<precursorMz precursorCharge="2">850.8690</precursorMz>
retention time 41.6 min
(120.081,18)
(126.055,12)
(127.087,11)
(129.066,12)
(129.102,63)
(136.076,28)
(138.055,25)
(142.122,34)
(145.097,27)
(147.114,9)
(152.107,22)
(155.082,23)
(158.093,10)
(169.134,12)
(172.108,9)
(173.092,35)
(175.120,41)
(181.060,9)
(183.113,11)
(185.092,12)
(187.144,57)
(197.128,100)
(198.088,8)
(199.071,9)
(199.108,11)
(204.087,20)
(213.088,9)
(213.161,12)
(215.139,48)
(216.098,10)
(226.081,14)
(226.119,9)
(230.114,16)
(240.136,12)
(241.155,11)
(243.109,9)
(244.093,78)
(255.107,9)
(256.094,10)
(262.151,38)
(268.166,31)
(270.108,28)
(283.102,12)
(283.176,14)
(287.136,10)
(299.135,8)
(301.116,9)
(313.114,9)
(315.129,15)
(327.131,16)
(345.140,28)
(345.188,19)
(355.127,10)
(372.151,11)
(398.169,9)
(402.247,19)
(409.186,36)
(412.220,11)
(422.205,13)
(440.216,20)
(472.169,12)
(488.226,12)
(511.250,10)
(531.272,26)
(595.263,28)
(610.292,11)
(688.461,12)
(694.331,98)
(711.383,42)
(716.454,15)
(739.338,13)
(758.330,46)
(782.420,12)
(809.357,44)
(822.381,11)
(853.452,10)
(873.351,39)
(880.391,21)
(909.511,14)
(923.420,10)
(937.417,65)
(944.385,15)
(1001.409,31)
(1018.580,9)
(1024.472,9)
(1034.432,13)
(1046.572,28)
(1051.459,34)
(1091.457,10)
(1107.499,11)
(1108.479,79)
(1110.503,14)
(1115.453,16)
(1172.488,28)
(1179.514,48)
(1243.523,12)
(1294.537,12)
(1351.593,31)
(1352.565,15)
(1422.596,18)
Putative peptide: LTAGDAGNGADYWM(ox)SR
Match confidence: firm
Modifications: oxidation on M14 | Elemental formula: C71H105N21O26S | Monoisotopic mass: 1699.7260 Da | Precursor mass error: -1.5 ppm | Backbone bonds with an ion: 12 of 15 | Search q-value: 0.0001 | Measured neutral mass: 1699.723 Da | Peptide ends: one end was not made by the enzyme
Peaks accounted for:
136.076	imm(Y)
158.093	y1-NH3
175.120	y1
187.144	a2
197.128	b2-H2O
215.139	b2
230.114	int(TAG)
243.109	int(AGN)
244.093	int(AGD)
262.151	y2
268.166	b3-H2O
301.116	int(GDAG)
315.129	int(AGDA)
345.140	int(TAGD)
345.188	y3-CH4SO
409.186	y3
440.216	b5-H2O
511.250	b6-H2O
595.263	y4
694.331	y5-CH4SO
739.338	b9-H2O
758.330	y5
809.357	y6-CH4SO
873.351	y6
880.391	y7-CH4SO
937.417	y8-CH4SO
944.385	y7
1001.409	y8
1051.459	y9-CH4SO
1108.479	y10-CH4SO
1115.453	y9
1172.488	y10
1179.514	y11-CH4SO
1243.523	y11
1294.537	y12-CH4SO
1422.596	y14-CH4SO

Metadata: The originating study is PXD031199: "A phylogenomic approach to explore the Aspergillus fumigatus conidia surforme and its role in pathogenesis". Sample details: material: conidial surface peptides (trypsin shaving); medium: potato dextrose agar. Proteolysis: trypsin. Acquisition was done on Q Exactive HF.